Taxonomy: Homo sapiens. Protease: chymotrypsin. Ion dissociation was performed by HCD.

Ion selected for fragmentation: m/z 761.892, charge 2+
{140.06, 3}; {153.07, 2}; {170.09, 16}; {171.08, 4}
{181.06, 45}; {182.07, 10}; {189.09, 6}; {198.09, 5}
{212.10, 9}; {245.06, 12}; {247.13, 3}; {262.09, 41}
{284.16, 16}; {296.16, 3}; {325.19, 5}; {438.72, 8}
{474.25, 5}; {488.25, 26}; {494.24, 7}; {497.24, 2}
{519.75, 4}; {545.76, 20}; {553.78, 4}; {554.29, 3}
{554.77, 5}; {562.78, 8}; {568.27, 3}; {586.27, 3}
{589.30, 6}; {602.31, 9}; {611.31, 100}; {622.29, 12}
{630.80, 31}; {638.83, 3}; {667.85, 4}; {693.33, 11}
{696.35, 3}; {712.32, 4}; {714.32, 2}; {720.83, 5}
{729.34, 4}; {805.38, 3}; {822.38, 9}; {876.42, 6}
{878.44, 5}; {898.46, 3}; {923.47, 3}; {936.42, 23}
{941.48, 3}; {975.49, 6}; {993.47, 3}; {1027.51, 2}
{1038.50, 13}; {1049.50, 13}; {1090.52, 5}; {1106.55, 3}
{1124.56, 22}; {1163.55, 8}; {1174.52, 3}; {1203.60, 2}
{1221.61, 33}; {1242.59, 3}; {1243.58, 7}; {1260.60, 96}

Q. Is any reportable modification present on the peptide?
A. No modifications to list.

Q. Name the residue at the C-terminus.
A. That is leucine or isoleucine (L/I).

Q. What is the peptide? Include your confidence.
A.
* STLPPETKDHAVDL - 99%

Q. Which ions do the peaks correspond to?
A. y11^2 at 611.31, y11 at 1221.61, y10 at 1124.56, b3-H2O at 284.16, y11-H2O^2 at 602.31, y10^2 at 562.78, b11^2 at 589.30, b2 at 189.09, b10^2 at 553.78, y12^2 at 667.85, b2-H2O at 171.08, y8 at 898.46, y2 at 247.13, b13^2 at 696.35, b12^2 at 638.83, b10 at 1106.55, y5 at 554.29, y11-H2O at 1203.60, y9 at 1027.51

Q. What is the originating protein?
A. Complement C4-A (C4A, P0C0L4), residues 1035 to 1048 (other genes whose proteins hold it: 1).

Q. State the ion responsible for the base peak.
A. You are looking at y11^2 at m/z 611.31, which corresponds to the last 11 residues (PPETKDHAVDL), charge 2+.

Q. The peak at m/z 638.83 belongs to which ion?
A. The m/z 638.83 peak is b12^2, meaning the first 12 residues (STLPPETKDHAV), charge 2+.

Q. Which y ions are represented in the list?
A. y2, y5, y8, y9, y10, y11 and y12.